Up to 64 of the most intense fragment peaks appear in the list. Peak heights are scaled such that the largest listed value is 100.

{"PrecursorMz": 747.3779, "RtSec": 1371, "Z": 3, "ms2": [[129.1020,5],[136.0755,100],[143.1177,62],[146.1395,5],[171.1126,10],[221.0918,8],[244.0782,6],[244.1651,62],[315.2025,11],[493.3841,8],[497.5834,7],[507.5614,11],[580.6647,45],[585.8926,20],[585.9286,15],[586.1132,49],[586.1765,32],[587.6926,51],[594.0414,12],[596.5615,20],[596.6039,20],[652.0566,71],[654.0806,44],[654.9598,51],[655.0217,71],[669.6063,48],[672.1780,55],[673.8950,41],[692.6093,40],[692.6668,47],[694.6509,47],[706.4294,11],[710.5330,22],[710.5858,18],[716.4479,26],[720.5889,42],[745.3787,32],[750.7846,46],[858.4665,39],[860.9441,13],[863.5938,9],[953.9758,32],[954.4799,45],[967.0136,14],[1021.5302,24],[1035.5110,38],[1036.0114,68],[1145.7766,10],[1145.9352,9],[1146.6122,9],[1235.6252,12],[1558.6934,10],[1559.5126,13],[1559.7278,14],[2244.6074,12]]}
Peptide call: GIYGENATAKDVYLQNSTAPK (highly likely)
Modified residues: none
Molecular formula: C98H154N26O34
Monoisotopic mass: 2239.1121 Da
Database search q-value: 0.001
Precursor neutral mass: 2239.112 Da
Peaks accounted for: immonium Y = 136.08; y19++ isotope = 1036.01; y2 = 244.17; a2 = 143.12; y18++ isotope = 954.48; y8 = 858.47; y19++ = 1035.51; y18++ = 953.98; y7 = 745.38; y9 = 1021.53; y16++ = 860.94; y11 = 1235.63; y3 = 315.20; b2 = 171.11; y1-H2O = 129.10

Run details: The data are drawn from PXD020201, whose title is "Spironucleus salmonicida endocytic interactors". Organism(s): Spironucleus salmonicida. Experimental condition: extract: native anti-HA co-immunoprecipitation eluate. The digest was prepared with trypsin. The peptides were measured on Orbitrap Fusion Lumos.